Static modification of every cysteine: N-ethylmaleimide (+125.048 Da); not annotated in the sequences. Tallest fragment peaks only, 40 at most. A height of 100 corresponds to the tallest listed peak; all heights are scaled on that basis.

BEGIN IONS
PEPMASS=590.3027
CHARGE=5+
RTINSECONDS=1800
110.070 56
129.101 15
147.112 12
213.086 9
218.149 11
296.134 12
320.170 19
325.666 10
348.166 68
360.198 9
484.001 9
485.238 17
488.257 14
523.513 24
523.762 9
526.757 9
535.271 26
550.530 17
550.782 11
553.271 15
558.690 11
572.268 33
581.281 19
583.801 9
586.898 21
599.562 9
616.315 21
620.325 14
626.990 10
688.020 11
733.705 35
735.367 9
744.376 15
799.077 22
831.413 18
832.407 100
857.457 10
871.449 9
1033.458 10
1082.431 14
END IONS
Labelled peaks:
- y3 +QGR, 360.20
- y4 +Q, 488.26
- y5 +Q, 616.32
- y6 +Q, 744.38
- y7 +L, 857.46
- y9 2+ +PD, 535.27
- y18 3+, 688.02
- y19 3+ +H, 733.71
- y21 3+ +PV, 799.08
- y25 5+, 558.69
- b3 +SAH, 296.13
- b6 +SAV, 553.27
- b7 2+ +P, 325.67
- b17 2+, 871.45
- b18 3+ +H, 626.99
- y9-NH3 2+, 526.76
- p-NH3 5+, 586.90
- PD internal, 213.09
- DLQQ internal, 485.24
- Imm-H, 110.07
Best candidate: SAHSAVPVHEVVRPTSSHPDLQQQQGR 90%
Error: -1.3 ppm | Bond coverage: 13 of 26 | Protein: 1-phosphatidylinositol-4-phosphate 5-kinase (FGENESH: predicted gene_18.95, A0A0K3CRE5) | Taxon: Rhodotorula toruloides | Residues whose order the peaks leave open: S1-A2, S4-V6, E10-S17, P19-D20, Q25-R27

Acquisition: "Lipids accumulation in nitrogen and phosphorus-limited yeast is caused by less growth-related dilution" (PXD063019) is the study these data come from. Species listed for the study: Yarrowia lipolytica and Rhodotorula toruloides. Recorded for this sample: strain: IFO0880; material: cells; method: label-free data-dependent acquisition, Orbitrap Fusion Lumos. Protease: trypsin. Frag. method: HCD.